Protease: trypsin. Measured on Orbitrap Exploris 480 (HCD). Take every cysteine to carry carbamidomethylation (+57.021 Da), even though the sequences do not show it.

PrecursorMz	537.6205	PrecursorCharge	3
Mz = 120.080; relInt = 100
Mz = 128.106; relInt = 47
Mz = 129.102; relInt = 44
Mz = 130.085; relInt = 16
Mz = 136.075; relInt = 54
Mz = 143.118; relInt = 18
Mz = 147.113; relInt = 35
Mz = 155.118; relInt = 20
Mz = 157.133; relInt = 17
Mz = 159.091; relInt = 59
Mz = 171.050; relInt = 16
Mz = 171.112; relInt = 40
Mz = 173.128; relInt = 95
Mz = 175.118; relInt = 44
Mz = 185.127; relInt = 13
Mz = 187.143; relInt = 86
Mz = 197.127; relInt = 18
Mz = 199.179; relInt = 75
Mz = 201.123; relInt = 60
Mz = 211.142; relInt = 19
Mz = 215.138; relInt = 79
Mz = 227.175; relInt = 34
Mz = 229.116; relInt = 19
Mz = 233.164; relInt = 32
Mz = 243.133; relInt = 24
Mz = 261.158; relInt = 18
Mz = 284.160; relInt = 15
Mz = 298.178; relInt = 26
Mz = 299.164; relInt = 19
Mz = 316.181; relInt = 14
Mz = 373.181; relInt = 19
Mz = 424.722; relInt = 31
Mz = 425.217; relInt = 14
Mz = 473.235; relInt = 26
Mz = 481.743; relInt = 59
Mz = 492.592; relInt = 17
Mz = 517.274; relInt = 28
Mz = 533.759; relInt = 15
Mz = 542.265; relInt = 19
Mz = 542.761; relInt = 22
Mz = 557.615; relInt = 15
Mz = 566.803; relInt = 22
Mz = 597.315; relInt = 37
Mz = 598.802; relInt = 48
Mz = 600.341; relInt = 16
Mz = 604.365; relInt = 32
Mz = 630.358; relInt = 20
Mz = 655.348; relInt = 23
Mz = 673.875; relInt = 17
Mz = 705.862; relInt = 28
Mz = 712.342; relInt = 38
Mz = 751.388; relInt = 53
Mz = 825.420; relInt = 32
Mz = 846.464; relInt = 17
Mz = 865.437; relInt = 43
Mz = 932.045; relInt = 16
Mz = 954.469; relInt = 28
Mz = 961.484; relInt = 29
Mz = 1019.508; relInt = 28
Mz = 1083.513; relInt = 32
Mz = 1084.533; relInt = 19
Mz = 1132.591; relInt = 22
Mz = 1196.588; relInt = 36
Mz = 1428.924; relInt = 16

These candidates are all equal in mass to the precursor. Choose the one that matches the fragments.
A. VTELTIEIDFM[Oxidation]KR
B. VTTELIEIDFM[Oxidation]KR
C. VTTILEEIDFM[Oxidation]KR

VTTILEEIDFM[Oxidation]KR, labeled C.

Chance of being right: 0.99
Annotation: 120.080 Imm-F, 173.128 a2, 201.123 b2, 598.802 y9(2+), 175.118 y1, 712.342 y5, 597.315 y4, 1196.588 y9, 1083.513 y8, 825.420 y6, 1019.508 y8-CH4SO, 705.862 y11(2+), 954.469 y7, 655.348 y10(2+), 566.803 y9-CH4SO(2+), 1132.591 y9-CH4SO, 542.265 y8(2+), 299.164 y4(2+), 284.160 b3-H2O